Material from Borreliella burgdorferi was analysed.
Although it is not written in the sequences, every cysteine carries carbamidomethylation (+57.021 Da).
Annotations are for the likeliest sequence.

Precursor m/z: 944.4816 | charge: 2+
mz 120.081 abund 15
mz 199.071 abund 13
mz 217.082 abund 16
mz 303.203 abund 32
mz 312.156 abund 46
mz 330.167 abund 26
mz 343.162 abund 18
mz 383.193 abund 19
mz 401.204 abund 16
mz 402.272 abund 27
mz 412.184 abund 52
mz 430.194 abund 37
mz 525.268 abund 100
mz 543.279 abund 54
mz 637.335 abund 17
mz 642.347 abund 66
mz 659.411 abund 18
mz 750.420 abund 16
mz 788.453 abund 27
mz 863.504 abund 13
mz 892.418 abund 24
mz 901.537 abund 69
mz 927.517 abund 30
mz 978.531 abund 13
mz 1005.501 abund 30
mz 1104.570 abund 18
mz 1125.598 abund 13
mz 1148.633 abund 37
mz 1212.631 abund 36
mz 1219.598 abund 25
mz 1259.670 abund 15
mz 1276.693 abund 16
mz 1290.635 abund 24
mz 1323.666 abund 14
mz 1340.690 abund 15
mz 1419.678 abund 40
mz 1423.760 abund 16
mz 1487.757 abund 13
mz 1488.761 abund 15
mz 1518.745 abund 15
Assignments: y5 at 637.335, y6 +L at 750.420, y7 +I at 863.504, y8 +D at 978.531, y9 +F at 1125.598, y10 +S at 1212.631, y11 +Q at 1340.690, y12 +F at 1487.757, b2 +ES at 217.082, b3 +I at 330.167, b4 +A at 401.204, y10-CH4SO at 1148.633, y11-CH4SO at 1276.693, y11-NH3 at 1323.666, y12-CH4SO at 1423.760, b2-H2O at 199.071, b3-H2O at 312.156, b4-H2O at 383.193, b8-H2O at 892.418, immonium F at 120.081, y12 13C at 1488.761
Match: ESIAFQSFDILNTM(+15.99)KK
Confidence: 99%
PTMs: oxidation on M14
Mass error: +2.0 ppm
Matched intensity: 37%
Bonds covered: 10 of 15
Order not shown by the fragments: E1-S2, N12-K16